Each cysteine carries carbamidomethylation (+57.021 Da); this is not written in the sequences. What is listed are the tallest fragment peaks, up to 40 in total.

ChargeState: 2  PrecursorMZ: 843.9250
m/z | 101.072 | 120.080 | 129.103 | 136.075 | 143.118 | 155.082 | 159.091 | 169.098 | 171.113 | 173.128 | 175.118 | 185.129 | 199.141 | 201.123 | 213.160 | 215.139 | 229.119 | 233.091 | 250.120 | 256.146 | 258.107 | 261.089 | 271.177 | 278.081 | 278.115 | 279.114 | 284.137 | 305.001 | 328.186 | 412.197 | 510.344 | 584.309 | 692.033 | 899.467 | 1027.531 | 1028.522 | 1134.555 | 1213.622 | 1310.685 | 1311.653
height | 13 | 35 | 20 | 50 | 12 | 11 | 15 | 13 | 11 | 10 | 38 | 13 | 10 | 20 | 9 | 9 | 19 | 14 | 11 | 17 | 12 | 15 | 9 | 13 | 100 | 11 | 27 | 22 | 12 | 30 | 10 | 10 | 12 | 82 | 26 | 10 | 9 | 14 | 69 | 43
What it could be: {"YNVPWQPAFVFYR": 0.99}
Elemental formula: C85H111N19O18 | Calculated monoisotopic mass: 1685.8354 Da | Precursor error: -0.0 ppm | Explained intensity: 62% | Bonds covered: 7 of 12 | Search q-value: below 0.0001 | Measured neutral mass: 1685.835 Da
Assignments: y1 +R = 175.118, y4 +VFY = 584.309, y7 +PAF = 899.467, y8 +Q = 1027.531, y9 +W = 1213.622, y10 +P = 1310.685, b2 +YN = 278.115, b2-NH3 = 261.089, a2 = 250.120, internal PA = 169.098, internal PW = 284.137, internal PWQ = 412.197, immonium Q = 101.072, immonium F = 120.080, immonium Y = 136.075, immonium W = 159.091

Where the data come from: Material from Mycobacterium tuberculosis was analysed. Proteogenomic and multi-omics characterisation of Mycobacterium tuberculosis strain RUS_B0, a representative of the Beijing B0/W148 cluster, compared with reference strain H37Rv. Label-free proteomics of cultured cells was combined with genome and RNA-seq data to find expression differences, correct gene start sites and identify new genes; the H37Rv proteome came from a separate dataset. Recorded for this sample: material: cells; medium: Middlebrook 7H9 with OADC; extract: whole-cell lysate, in-gel trypsin digest. Digestion enzyme: trypsin. Recorded on Q Exactive.